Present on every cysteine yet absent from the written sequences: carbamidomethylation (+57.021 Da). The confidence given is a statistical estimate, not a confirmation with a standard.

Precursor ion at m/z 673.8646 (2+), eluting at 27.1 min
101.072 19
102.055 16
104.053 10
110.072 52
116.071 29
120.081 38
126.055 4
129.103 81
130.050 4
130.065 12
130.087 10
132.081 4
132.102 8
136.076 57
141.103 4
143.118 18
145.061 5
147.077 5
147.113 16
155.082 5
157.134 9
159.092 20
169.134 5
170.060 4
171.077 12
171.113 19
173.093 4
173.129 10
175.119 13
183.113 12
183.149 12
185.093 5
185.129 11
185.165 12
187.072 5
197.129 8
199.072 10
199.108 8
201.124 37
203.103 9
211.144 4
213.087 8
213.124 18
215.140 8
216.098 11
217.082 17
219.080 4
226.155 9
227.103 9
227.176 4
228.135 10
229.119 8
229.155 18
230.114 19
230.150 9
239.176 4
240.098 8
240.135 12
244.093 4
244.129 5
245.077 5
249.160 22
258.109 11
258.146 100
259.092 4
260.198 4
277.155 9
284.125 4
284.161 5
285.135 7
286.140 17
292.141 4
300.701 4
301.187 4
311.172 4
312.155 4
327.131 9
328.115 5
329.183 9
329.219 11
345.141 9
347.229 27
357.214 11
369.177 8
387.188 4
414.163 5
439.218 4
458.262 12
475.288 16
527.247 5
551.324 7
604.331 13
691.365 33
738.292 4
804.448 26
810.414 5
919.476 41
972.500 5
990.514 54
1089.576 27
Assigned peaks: 101.072 = imm Q; 102.055 = imm E; 129.103 = y1-18; 130.087 = y1-17; 145.061 = b2; 147.113 = y1; 230.150 = a3; 240.135 = b3-18; 258.146 = b3; 260.198 = y2; 286.140 = int VAD; 311.172 = int QSL-18; 327.131 = int SEQ-18; 329.183 = int QSL; 329.219 = y3-18; 345.141 = int SEQ; 347.229 = y3; 357.214 = b4; 387.188 = int ADLS; 458.262 = y4-17; 475.288 = y4; 604.331 = y5; 691.365 = y6; 804.448 = y7; 919.476 = y8; 972.500 = y9-18; 990.514 = y9; 1089.576 = y10
Shortlist:
1. SGIVADLSEQSLK (confident, 99%)
Chemical formula: C57H99N15O22
Error: +4.3 ppm
Intensity explained: 44%
Backbone bonds with an ion: 11 of 12
Protein: Protein phosphatase 1 regulatory subunit 7 (PPP1R7, Q15435)
Protein positions: 37-49
Taxon: Homo sapiens
Measured neutral mass: 1345.715 Da

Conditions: The sample derives from Homo sapiens. The study asks why the celiac disease associated HLA-DQ variants DQ2.5, DQ2.2 and DQ7.5 carry different disease risks by comparing the self-peptides they present. HLA-DQ molecules were affinity purified from nine EBV-transformed B-lymphoblastoid cell lines, three per DQ type, and the bound peptides were eluted. Each cell line had two biological experiments, each run in triplicate by LC-MS/MS, for label-free relative quantification and binding motif analysis. The sample: strain: EBV-transformed B-lymphoblastoid cell line; material: cells; medium: RPMI with 10% fetal calf serum; extract: HLA-DQ bound peptides, anti-DQ affinity purification and acid elution; method: nano-LC C18, Q Exactive data-dependent acquisition, positive mode. Peptide fragmentation: HCD.